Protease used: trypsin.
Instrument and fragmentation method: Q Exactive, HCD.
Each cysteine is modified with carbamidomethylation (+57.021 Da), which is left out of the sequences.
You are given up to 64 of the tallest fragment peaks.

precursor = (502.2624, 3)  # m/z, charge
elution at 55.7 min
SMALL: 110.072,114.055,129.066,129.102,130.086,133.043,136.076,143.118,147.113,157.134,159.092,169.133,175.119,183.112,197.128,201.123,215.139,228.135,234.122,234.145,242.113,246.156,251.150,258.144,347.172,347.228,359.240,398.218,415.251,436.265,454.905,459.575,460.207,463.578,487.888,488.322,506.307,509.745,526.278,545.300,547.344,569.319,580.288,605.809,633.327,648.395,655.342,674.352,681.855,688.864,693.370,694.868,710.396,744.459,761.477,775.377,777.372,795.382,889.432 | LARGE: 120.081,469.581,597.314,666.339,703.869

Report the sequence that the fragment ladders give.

Precursor m/z 502.2624, charge 3+, neutral mass 1503.765 Da.

y fragments, read from the C-terminus, starting with one water and one proton (19.018):
y1 175.119: +156.101 = R
y2 246.156: +71.037 = A
y3 359.240: +113.084 = L/I
y4 506.307: +147.067 = F
y5 666.339: +160.032 = C(+57.02)
y6 795.382: +129.043 = E
MH+ exceeds the last y ion by 709.39, corresponding to an unresolved gap

b-ion ladder, read starting at the N-terminus, from a single proton (1.007):
b2 251.150: +250.143 = tentatively H + L/I, order unknown
b3 398.218: +147.068 = F
b4 526.278: +128.060 = Q
b5 597.314: +71.036 = A
b6 710.396: +113.082 = L/I

What the steps support is (250.143 Da)FQALECFLAR; they leave the rest open. I and L are not distinguished.

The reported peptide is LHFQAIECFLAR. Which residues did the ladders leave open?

- LH: calculated 250.143, observed 250.143
The whole peptide comes to 1503.766 Da, against 1503.765 measured.

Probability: 0.99
Peak annotations: y1 at 175.12 | y2 at 246.16 | y3 at 359.24 | y4 at 506.31 | y5 at 666.34 | y6 at 795.38 | b2 at 251.15 | b3 at 398.22 | b4 at 526.28 | b5 at 597.31 | b6 at 710.40 | y6-H2O at 777.37 | b5-NH3 at 580.29 | b6-NH3 at 693.37 | a5 at 569.32 | int FQA at 347.17 | imm(H) at 110.07 | imm(F) at 120.08 | imm(C(cam)) at 133.04